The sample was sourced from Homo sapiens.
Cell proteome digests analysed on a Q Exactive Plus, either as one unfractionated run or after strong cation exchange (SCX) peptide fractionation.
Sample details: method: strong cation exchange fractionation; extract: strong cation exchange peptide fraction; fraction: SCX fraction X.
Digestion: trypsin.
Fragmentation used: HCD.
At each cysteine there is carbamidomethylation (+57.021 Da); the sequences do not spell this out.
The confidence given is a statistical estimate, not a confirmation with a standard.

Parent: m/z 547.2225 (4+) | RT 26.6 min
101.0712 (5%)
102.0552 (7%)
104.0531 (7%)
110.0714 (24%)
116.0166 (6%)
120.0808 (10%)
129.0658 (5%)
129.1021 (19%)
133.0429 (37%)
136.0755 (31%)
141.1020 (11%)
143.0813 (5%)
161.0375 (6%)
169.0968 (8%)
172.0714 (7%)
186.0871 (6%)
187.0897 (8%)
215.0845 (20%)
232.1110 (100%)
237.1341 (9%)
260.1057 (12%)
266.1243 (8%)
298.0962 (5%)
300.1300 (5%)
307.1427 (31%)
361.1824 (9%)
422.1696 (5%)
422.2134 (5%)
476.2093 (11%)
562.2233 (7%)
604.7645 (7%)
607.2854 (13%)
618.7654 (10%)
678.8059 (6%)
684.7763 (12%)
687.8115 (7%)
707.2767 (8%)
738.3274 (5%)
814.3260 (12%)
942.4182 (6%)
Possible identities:
1) CVNGQCVCHEGFMGKDCK [99%]
Modifications: only the fixed ones
Mass error: -1.0 ppm
Cleavages seen: 9 of 17
Protein's organism: Homo sapiens
Annotated peaks:
232.1110  a2+
133.0429  a1+
307.1427  y2+
110.0714  immonium H
129.1021  y1-H2O+
607.2854  y5+
260.1057  b2+
814.3260  y13++
684.7763  y11++
120.0808  immonium F
604.7645  y10++
102.0552  immonium E
104.0531  immonium M
172.0714  internal NG
186.0871  internal GQ
942.4182  y8+
101.0712  immonium Q
422.1696  y3+
300.1300  internal NGQ
298.0962  internal CH
738.3274  y6+